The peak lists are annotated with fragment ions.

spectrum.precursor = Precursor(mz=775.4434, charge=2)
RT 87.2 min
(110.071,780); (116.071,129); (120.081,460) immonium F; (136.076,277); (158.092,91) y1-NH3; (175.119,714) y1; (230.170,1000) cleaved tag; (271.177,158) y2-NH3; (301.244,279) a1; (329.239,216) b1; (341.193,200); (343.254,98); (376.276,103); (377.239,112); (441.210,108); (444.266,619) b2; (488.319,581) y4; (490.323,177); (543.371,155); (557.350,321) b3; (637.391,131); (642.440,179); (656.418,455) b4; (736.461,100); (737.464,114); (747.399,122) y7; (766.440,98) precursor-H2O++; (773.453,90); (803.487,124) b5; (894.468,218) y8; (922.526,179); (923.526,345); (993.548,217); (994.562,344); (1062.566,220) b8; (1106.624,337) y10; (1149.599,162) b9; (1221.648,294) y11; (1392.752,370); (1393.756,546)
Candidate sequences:
* (+229.16)-VDLVFGSN(+0.98)SILR | high
PTMs: a TMT 6/10/11-plex tag on the N-terminus and deamidation on N8
Molecular formula: C67[13C]4H117N16[15N]O21
Theoretical neutral mass: 1548.8714 Da
Mass error: +0.5 ppm
Bond coverage: 8 of 11
Species: Synechococcus elongatus
Observed mass: 1548.872 Da
Residues whose order the peaks leave open: G6-N8

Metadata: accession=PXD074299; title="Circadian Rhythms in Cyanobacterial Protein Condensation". Sample from Synechococcus elongatus PCC 7942 = FACHB-805. Proteolysis was carried out with trypsin. The fragmentation method was HCD, and the measurements were made on Orbitrap Fusion Lumos.